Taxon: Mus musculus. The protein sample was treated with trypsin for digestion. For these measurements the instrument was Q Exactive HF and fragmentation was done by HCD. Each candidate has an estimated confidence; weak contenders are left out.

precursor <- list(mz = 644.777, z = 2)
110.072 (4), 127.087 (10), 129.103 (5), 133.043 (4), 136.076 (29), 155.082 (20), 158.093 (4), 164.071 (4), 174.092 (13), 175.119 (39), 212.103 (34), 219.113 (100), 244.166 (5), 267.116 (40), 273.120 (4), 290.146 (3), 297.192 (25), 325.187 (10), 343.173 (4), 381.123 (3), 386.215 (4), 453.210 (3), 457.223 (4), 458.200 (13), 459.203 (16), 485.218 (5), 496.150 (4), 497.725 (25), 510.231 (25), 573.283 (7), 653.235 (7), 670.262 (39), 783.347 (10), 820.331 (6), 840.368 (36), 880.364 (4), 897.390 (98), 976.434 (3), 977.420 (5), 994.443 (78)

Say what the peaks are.
175.12 = y1 | 290.15 = y2 | 453.21 = y3 | 510.23 = y4 | 670.26 = y5 | 783.35 = y6 | 840.37 = y7 | 897.39 = y8 | 994.44 = y9 | 497.73 = y9++ | 158.09 = y1-NH3 | 273.12 = y2-NH3 | 653.24 = y5-NH3 | 880.36 = y8-NH3 | 976.43 = y9-H2O | 977.42 = y9-NH3 | 267.12 = a2 | 127.09 = PG-CO internal | 155.08 = PG internal | 212.10 = PGG internal | 325.19 = PGGL internal | 381.12 = C(+57.02)GY internal | 485.22 = PGGLC(+57.02) internal | 496.15 = C(+57.02)GYD internal | 133.04 = imm. C(cam) | 136.08 = imm. Y

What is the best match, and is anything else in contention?
YMPGGLC(+57.02)GYDR 0.99